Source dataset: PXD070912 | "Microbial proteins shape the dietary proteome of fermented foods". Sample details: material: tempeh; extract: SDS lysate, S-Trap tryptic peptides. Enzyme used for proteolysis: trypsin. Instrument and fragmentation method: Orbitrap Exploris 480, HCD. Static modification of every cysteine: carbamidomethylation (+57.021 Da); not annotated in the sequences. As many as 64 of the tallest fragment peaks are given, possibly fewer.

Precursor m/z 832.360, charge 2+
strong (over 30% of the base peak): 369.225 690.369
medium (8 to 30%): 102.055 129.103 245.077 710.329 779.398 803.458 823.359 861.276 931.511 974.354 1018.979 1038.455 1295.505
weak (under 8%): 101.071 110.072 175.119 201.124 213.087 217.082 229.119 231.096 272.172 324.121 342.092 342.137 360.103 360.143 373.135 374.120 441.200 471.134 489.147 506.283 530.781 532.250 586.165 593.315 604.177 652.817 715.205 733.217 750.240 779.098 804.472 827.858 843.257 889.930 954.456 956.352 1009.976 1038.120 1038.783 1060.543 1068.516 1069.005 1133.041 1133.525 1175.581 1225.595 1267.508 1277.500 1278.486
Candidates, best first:
#1 EDDEDEQIPSHPPR [confident, 99%]
Elemental formula: C68H102N20O29
Monoisotopic mass: 1662.7122 Da
Explained intensity: 69%
Bond coverage: 12 of 13
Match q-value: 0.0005
Neutral mass: 1662.705 Da
Peptide ends: one end was not made by the enzyme
Stretches of unproven order: E1-D2
Peak annotations:
690.369 → y6
369.225 → y3
823.359 → precursor-H2O^2
102.055 → a1
861.276 → b7
974.354 → b8
803.458 → y7
1295.505 → b11
931.511 → y8
710.329 → y12^2
245.077 → b2
175.119 → y1
1175.581 → y10
733.217 → b6
715.205 → b6-H2O
604.177 → b5
586.165 → b5-H2O
1277.500 → b11-H2O
956.352 → b8-H2O
506.283 → y4
652.817 → y11^2
272.172 → y2
489.147 → b4
110.072 → imm(H)
360.103 → b3
373.135 → int. DEQ
342.092 → b3-H2O
217.082 → a2
530.781 → y9^2
1267.508 → a11
593.315 → y5
101.071 → imm(Q)
1278.486 → b11-NH3
471.134 → b4-H2O
374.120 → int. EDE